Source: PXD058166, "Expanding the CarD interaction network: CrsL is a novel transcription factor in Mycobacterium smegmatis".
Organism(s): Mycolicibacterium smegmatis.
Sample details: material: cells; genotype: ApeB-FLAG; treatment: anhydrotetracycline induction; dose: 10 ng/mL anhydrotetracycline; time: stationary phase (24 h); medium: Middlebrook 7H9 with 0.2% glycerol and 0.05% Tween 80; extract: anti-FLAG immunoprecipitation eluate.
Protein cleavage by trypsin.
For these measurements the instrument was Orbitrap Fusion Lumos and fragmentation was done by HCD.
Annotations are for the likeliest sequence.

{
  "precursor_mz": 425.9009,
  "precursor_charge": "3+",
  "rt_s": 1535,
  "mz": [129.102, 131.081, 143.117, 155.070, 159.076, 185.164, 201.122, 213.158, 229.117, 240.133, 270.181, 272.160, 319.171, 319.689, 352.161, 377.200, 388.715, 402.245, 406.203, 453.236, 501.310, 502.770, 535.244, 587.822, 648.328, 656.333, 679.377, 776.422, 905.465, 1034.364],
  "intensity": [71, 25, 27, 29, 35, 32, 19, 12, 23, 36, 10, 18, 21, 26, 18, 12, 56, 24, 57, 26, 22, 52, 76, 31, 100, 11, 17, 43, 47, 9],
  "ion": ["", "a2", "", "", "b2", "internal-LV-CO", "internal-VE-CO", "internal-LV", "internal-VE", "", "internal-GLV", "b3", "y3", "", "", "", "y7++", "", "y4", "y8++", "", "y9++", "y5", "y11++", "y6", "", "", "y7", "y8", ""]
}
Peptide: TGLVEKLESGSR, probability 99%
PTMs: none; Chemical formula: C53H94N16O20; Calculated monoisotopic mass: 1274.6830 Da; Intensity explained: 69%; Bond coverage: 9 of 11; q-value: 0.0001; Source protein: Oxidoreductase, 2-nitropropane dioxygenase family protein (MSMEG_6004, A0R4Z2); Position in protein: 240-251; Neutral mass: 1274.681 Da; Order not shown by the fragments: G10-R12